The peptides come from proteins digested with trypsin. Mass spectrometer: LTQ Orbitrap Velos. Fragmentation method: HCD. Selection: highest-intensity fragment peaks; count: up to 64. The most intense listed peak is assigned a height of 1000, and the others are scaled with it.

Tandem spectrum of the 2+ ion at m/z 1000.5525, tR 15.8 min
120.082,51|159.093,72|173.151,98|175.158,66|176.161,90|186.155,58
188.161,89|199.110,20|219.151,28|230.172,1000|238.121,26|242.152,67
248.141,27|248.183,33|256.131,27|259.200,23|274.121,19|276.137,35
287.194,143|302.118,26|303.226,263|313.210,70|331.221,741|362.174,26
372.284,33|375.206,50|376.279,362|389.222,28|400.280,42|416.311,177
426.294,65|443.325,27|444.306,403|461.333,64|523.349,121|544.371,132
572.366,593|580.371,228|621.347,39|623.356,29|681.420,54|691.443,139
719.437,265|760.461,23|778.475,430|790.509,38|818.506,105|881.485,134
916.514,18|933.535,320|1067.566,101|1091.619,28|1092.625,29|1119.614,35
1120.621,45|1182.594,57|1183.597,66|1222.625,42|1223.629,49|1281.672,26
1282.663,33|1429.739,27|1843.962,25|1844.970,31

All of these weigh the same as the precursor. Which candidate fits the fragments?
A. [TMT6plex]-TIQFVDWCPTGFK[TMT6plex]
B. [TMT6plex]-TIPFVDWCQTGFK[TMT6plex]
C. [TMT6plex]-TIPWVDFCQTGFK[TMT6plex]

It is A, [TMT6plex]-TIQFVDWCPTGFK[TMT6plex]. Ion types: b and y; matched: 17 for A, 6 for B and 6 for C.

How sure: high
Identified fragments: 120.082 F immonium; 159.093 W immonium; 199.110 int PT; 230.172 intact tag; 238.121 int PTG-H2O; 242.152 int IQ; 248.141 int QF-CO; 256.131 int PTG; 274.121 int DW-CO; 276.137 int QF; 302.118 int DW; 303.226 a1; 331.221 b1; 362.174 int FVD; 375.206 int QFV; 376.279 y1; 389.222 int IQF; 416.311 a2; 426.294 b2-H2O; 444.306 b2; 523.349 y2; 544.371 a3; 572.366 b3; 580.371 y3; 681.420 y4; 691.443 a4; 719.437 b4; 760.461 y5-H2O; 778.475 y5; 790.509 a5; 818.506 b5; 881.485 y6; 916.514 b6-NH3; 933.535 b6; 1067.566 y7; 1091.619 a7; 1092.625 a7 13C; 1119.614 b7; 1120.621 b7 13C; 1182.594 y8; 1183.597 y8 13C; 1222.625 b8; 1223.629 b8 13C; 1281.672 y9